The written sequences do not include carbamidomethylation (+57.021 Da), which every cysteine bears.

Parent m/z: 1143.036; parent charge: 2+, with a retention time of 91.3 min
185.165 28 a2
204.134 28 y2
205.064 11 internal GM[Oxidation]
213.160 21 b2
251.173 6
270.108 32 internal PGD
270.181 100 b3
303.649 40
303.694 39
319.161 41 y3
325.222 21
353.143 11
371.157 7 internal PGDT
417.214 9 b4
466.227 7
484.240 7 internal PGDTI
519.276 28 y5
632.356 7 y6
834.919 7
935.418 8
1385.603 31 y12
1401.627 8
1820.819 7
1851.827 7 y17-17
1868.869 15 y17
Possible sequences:
  VIGM[Oxidation]PGDTITYENDMLSIN[Deamidated]GK | 90%
Molecular formula: C97H157N23O36S2 | Explained intensity: 71% | Backbone bonds with an ion: 8 of 20 | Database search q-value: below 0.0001 | Neutral mass: 2284.057 Da | Residues whose order the peaks leave open: V1-I2, P5-I9, T10-M15, S17-I18, G20-K21

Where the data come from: Sampled organism(s): Streptococcus mutans serotype C. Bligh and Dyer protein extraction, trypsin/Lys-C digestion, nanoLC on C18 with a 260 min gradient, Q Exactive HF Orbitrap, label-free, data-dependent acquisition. Experimental condition: material: cytoplasmic membrane; medium: Terleckyj defined medium; genotype: wild type. Protease for the digest: trypsin. Acquisition was done on Q Exactive HF.